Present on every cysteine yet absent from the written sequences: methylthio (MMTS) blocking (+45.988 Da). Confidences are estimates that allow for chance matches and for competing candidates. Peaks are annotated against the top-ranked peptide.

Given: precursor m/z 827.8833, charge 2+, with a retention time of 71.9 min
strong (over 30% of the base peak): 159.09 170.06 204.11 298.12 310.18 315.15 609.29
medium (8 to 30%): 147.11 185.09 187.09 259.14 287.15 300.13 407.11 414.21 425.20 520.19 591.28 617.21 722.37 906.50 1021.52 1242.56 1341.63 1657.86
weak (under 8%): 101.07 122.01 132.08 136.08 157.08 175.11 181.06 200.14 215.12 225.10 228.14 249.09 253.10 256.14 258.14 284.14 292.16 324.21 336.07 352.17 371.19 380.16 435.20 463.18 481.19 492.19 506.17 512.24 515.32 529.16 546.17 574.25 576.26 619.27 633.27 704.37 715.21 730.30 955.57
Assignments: 609.29 [y5]; 159.09 [W immonium]; 315.15 [b2]; 310.18 [y2]; 298.12 [b2-NH3]; 722.37 [y6]; 591.28 [y5-H2O]; 425.20 [y3]; 414.21 [b3]; 147.11 [y1]; 1021.52 [y9]; 906.50 [y8]; 287.15 [a2]; 463.18 [int(PSN(+0.98)Y)]; 512.24 [y4]; 704.37 [y6-H2O]; 336.07 [int(CAD)]; 200.14 [int(QV-CO)]; 101.07 [Q immonium]; 371.19 [int(ADAI)]; 228.14 [int(QV)]; 136.08 [Y immonium]; 292.16 [y2-H2O]
Best candidate: WQVCADAILPSN(+0.98)YK, secure, 99%
Mass error: -0.6 ppm
Matched intensity: 60%
Bond coverage: 10 of 13
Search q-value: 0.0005

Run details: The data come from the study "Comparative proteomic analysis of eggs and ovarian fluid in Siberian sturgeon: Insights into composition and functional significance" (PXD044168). The sample was prepared from Acipenser baerii. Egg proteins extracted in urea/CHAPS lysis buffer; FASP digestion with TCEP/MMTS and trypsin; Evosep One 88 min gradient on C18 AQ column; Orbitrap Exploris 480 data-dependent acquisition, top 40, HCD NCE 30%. Digested with trypsin. MS/MS acquired on Orbitrap Exploris 480.